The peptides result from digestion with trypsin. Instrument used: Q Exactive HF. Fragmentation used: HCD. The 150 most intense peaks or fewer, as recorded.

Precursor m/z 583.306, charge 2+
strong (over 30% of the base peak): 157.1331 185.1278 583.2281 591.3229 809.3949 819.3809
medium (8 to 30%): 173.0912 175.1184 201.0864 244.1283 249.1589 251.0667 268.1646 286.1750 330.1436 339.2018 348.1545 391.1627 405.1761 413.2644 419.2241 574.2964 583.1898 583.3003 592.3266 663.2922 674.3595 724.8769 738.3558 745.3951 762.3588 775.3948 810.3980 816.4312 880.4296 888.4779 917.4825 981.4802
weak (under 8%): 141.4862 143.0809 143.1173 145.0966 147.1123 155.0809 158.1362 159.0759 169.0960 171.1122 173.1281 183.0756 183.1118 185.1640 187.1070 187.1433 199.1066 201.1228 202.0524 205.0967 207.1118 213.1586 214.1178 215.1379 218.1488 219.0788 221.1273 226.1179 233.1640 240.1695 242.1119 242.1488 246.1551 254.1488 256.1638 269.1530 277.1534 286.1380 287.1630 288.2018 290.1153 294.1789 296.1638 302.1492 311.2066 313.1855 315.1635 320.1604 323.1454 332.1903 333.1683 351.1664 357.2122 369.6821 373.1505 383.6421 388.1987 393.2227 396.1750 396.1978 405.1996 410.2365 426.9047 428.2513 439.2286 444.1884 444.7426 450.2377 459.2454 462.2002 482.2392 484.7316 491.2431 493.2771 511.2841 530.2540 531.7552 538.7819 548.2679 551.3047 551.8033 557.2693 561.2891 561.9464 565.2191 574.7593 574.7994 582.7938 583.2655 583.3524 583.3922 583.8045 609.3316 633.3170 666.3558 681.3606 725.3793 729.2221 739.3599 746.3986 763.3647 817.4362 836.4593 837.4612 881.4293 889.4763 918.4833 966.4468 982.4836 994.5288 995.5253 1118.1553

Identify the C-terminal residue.
The residue is arginine (R).

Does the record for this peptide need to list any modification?
Yes (oxidation on M6).

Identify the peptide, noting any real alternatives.
* ALTAAM(ox)PTFAR, almost certain, 99%

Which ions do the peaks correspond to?
int(AA) = 143.0809; int(TA-CO) = 145.0966; int(TA-H2O) = 155.0809; a2 = 157.1331; a2 M+1 = 158.1362; int(PT-CO) = 171.1122; int(TA) = 173.0912; y1 = 175.1184; b2 = 185.1278; int(LT-CO) = 187.1433; int(PT) = 199.1066; int(LT) = 215.1379; int(AM(ox)) = 219.0788; int(TAA-H2O) = 226.1179; int(TAA) = 244.1283; y2 = 246.1551; b3-H2O = 268.1646; b3 = 286.1750; y5-H2O(2+) = 287.1630; int(AAM(ox)) = 290.1153; y5(2+) = 296.1638; int(TFA-H2O) = 302.1492; int(TFA) = 320.1604; b4-H2O = 339.2018; b4 = 357.2122; y6(2+) = 369.6821; int(TAAM(ox)) = 391.1627; y3 = 393.2227; y7-H2O(2+) = 396.1978; y7(2+) = 405.1996; b5-H2O = 410.2365; b5 = 428.2513; y9-CH4SO(2+) = 459.2454; y9-H2O(2+) = 482.2392; y9(2+) = 491.2431; b6-CH4SO = 511.2841; y10-H2O(2+) = 538.7819; p-CH4SO(2+) = 551.3047; p-CH4SO(2+) M+1 = 551.8033; b6-H2O = 557.2693; p-H2O(2+) = 574.2964; p-H2O(2+) M+1 = 574.7994; p(2+) = 583.3003; p(2+) M+1 = 583.8045; y5 = 591.3229; y5 M+1 = 592.3266; y6-CH4SO = 674.3595; y6 = 738.3558; y6 M+1 = 739.3599; y7-CH4SO = 745.3951; y7-CH4SO M+1 = 746.3986; y7 = 809.3949; y7 M+1 = 810.3980; y8-CH4SO = 816.4312; y8-CH4SO M+1 = 817.4362; y8 = 880.4296; y8 M+1 = 881.4293; y9-CH4SO = 917.4825; y9-CH4SO M+1 = 918.4833; y9 = 981.4802; y9 M+1 = 982.4836

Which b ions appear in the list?
b2, b3, b4 and b5.

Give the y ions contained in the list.
y1, y2, y3, y5, y6, y7, y8 and y9.

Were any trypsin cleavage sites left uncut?
There are none.